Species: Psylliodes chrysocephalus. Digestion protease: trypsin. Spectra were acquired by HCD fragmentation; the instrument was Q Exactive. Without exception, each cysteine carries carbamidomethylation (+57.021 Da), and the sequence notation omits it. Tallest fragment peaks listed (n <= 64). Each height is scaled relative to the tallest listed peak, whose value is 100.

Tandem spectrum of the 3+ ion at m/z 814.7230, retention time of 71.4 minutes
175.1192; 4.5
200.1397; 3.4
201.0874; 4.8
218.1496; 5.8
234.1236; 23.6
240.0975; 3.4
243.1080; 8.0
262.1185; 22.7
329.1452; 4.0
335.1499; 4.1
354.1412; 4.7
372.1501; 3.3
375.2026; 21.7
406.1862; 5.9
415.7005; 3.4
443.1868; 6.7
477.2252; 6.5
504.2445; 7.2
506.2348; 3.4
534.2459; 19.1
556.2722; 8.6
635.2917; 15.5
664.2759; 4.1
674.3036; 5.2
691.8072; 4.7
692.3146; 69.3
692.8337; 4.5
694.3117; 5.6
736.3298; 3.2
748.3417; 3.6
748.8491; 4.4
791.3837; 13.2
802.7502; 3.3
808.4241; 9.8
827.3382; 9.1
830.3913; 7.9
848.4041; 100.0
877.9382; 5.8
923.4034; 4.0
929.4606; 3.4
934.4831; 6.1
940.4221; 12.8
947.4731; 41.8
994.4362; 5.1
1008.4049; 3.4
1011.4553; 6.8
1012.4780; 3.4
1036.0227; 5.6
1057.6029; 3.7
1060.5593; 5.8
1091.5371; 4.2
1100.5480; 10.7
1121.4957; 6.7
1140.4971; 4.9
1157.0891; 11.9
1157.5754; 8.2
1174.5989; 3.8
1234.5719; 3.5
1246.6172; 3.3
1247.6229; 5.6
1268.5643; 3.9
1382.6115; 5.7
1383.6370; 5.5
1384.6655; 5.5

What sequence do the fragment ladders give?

The uncharged mass of the precursor at m/z 814.7230 (3+) is 2441.147 Da.

Take water plus a proton (19.018) as the start and read the y series from the C-terminus:
y1 175.1192: +156.1014 = R
y2 335.1499: +160.0307 = C(+57.02)
y3 406.1862: +71.0363 = A
y4 477.2252: +71.0390 = A
y5 534.2459: +57.0207 = G
y6 635.2917: +101.0458 = T
y7 692.3146: +57.0229 = G
y8 791.3837: +99.0691 = V
y9 848.4041: +57.0204 = G
y10 947.4731: +99.0690 = V
y11 1060.5593: +113.0862 = L/I
y12 1174.5989: +114.0396 = N
Last y -> MH+ (whole peptide): 1267.56 = residues not identified by this step

b series, read from the N-terminus, beginning at a proton (1.007):
b2 262.1185: +261.1112 = possibly F + N (order not shown)
b3 375.2026: +113.0841 = L/I
b4 504.2445: +129.0419 = E
b5 664.2759: +160.0314 = C(+57.02)
b6 827.3382: +163.0623 = Y
b7 940.4221: +113.0839 = L/I
b8 1011.4553: +71.0332 = A
b9 1140.4971: +129.0418 = E
b10 1268.5643: +128.0672 = Q
b11 1382.6115: +114.0472 = N

Reading, N- to C-terminus: [gap 261.1112]LECYLAEQNLVGVGTGAACR (unresolved stretches are given as masses). Each L may be isoleucine.

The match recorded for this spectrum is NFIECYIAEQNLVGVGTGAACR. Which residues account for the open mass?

Gap 261.1112 -> NF (261.111)
The peptide's calculated mass is 2441.147 Da.

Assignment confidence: 99%
Matched peaks: 848.40 is y9, 692.31 is y7, 947.47 is y10, 234.12 is a2, 262.12 is b2, 375.20 is b3, 534.25 is y5, 635.29 is y6, 791.38 is y8, 940.42 is b7, 827.34 is b6, 1157.58 is y12-NH3, 243.11 is internal QN, 830.39 is y9-H2O, 504.24 is b4, 1011.46 is b8, 443.19 is internal AEQN, 477.23 is y4, 406.19 is y3, 1060.56 is y11, 1382.61 is b11, 674.30 is y7-H2O, 994.44 is b8-NH3, 1140.50 is b9, 201.09 is internal AE, 354.14 is internal EQN-H2O, 175.12 is y1, 335.15 is y2, 664.28 is b5, 329.15 is internal AEQ, 923.40 is b7-NH3, 1268.56 is b10, 1174.60 is y12, 415.70 is y9-H2O++, 929.46 is y10-H2O, 372.15 is internal EQN